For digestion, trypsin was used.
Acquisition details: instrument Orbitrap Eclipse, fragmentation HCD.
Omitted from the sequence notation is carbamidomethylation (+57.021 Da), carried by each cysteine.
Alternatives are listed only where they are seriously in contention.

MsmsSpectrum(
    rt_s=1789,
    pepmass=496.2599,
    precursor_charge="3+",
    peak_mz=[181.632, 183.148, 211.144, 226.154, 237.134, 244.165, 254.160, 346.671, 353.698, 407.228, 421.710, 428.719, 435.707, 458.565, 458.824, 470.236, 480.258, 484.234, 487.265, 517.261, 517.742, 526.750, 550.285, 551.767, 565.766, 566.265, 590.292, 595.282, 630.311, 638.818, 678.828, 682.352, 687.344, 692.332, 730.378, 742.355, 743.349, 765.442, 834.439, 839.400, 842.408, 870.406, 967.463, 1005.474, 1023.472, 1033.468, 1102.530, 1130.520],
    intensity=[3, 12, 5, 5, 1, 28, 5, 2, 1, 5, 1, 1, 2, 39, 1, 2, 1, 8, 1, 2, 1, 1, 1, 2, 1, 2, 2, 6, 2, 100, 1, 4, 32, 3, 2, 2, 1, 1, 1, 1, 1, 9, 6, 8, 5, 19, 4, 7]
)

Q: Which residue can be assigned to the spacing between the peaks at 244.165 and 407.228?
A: The spacing of 163.063 matches tyrosine (Y), whose residue mass is 163.063.

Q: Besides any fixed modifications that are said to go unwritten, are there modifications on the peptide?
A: No, none.

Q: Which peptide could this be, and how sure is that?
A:
1. LPPRPEDFQYPK, 99%

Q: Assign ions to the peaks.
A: 244.17 y2, 407.23 y3, 682.35 y5, 1023.47 y8, 590.29 y9++, 638.82 y10++, 687.34 y11++, 458.57 y11+++, 211.14 b2, 226.15 y2-H2O, 1005.47 y8-H2O, 630.31 y10-NH3++, 678.83 y11-NH3++, 183.15 a2, 254.16 internal PR, 480.26 internal PRPE, 595.28 internal PRPED, 692.33 internal PPRPED